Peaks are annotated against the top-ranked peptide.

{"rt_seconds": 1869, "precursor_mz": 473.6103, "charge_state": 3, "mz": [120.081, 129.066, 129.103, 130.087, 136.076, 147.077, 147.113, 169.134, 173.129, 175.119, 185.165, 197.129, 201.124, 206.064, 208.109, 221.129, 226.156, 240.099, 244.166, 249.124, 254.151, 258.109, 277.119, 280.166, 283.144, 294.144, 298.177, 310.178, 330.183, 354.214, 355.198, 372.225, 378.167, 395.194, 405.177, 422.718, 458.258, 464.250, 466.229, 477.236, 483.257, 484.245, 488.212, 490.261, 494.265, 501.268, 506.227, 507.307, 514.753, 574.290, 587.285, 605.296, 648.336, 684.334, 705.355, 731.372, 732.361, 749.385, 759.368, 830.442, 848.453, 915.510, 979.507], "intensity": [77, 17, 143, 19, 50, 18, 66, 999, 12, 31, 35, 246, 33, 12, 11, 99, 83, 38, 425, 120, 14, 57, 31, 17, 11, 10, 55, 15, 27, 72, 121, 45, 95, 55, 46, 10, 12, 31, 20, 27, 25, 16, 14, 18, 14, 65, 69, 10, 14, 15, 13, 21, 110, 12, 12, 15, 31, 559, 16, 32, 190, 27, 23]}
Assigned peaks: 120.081 -> F immonium, 175.119 -> y1, 185.165 -> a2, 458.258 -> y8-CH4SO²⁺, 490.261 -> y8²⁺, 507.307 -> y4, 915.510 -> y8-CH4SO, 979.507 -> y8
Leading candidate: LVVKPDM[Oxidation]LFGKR
Estimated confidence: uncertain
Other possibilities: none

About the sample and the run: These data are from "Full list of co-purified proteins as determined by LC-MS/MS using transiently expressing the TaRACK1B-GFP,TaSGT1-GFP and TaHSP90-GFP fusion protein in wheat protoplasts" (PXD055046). Species: Triticum aestivum. Sample conditions: material: protoplasts; genotype: transient expression of TaSGT1-GFP; treatment: bait TaSGT1-GFP; time: 16 h after transfection; extract: immunoprecipitation eluate. Proteins were digested with trypsin. Fragmentation technique: HCD.